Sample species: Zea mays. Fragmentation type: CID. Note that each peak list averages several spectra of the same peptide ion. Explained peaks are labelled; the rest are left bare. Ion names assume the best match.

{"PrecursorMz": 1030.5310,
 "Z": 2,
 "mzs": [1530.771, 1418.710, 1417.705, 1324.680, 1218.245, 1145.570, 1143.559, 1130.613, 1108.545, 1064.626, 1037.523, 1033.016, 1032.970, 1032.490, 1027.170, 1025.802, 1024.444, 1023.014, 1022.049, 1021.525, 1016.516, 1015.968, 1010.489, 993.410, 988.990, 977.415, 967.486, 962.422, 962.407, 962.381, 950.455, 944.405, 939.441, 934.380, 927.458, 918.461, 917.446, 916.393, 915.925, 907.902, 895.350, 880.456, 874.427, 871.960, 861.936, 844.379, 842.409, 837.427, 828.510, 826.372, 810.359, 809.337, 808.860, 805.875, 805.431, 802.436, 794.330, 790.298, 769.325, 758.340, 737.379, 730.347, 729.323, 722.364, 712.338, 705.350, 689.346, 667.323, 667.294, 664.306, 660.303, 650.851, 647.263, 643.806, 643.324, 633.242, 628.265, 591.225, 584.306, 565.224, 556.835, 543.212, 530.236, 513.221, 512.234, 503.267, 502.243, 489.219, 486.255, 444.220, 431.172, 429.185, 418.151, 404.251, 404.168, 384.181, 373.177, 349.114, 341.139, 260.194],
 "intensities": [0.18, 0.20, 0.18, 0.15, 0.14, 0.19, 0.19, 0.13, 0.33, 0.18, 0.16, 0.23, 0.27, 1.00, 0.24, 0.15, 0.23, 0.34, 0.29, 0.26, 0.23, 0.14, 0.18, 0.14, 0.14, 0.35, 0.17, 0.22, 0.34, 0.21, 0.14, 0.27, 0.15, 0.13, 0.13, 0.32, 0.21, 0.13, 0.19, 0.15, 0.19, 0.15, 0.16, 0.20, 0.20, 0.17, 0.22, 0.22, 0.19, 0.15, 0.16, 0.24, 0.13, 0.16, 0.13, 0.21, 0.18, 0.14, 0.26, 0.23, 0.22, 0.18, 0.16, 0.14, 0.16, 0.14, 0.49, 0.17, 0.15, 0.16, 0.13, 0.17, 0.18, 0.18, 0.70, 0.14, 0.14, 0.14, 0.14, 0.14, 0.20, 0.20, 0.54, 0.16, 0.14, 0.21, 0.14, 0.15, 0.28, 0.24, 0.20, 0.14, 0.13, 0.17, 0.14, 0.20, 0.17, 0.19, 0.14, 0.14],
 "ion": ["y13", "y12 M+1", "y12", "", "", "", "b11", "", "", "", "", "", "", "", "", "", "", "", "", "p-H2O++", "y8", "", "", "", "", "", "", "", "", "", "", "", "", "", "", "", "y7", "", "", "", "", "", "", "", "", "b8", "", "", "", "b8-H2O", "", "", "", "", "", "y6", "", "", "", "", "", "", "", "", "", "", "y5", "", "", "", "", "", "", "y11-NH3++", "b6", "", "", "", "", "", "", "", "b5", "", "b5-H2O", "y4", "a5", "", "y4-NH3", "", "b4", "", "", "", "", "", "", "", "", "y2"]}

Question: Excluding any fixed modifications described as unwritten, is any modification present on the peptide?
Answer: Nope.

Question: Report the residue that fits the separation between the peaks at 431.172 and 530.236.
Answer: It works out to 99.064, which fits valine (V) (residue mass 99.068).

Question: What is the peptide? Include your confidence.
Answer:
1. ATEEVLNSSLVDIWNELK - confident, 99%

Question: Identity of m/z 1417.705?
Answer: m/z 1417.705 is labelled y12, which refers to the last 12 residues (NSSLVDIWNELK), charge 1+.

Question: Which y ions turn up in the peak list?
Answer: y2, y4, y5, y6, y7, y8, y12 and y13.

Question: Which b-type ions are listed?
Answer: b4, b5, b6, b8 and b11.